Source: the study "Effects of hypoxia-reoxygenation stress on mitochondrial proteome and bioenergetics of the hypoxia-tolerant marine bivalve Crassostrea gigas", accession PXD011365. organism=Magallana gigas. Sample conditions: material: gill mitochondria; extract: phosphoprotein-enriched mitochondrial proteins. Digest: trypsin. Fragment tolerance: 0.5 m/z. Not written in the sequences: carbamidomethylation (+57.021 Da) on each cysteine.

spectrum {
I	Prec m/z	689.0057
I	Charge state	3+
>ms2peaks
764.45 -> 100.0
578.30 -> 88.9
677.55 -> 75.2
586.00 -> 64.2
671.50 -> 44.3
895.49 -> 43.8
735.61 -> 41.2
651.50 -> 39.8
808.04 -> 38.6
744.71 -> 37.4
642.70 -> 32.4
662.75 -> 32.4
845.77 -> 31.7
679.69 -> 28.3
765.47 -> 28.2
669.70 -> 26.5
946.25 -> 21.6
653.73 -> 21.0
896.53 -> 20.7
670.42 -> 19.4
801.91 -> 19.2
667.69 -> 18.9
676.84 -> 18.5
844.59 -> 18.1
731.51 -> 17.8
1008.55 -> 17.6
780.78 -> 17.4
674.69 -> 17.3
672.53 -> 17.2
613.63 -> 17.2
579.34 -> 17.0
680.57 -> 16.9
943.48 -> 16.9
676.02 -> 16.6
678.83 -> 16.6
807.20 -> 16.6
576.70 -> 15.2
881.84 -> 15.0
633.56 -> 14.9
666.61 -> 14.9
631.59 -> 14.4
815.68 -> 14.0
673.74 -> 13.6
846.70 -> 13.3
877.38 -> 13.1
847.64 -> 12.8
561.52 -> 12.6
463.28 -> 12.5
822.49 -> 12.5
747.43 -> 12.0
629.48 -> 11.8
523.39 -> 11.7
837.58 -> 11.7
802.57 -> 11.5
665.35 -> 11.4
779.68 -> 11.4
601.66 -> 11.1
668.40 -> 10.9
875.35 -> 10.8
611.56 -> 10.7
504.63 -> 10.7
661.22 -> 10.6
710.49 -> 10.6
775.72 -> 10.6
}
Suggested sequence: KDSTLGEIVNLMSVDCQR, probability 99%
Molecular formula: C84H145N25O31S2 | Share of listed intensity explained: 47%
Explained peaks: y3 at 463.28 | y4 at 578.30 | y5 at 677.55 | y6 at 764.45 | y7 at 895.49 | y8 at 1008.55 | y10^2 at 611.56 | b7 at 731.51 | b8 at 844.59 | b9 at 943.48 | b11^2 at 586.00 | b12^2 at 651.50 | b14^2 at 744.71 | b15^2 at 801.91 | b17^2 at 946.25 | b14-H2O^2 at 735.61 | y4 13C at 579.34 | y6 13C at 765.47 | y7 13C at 896.53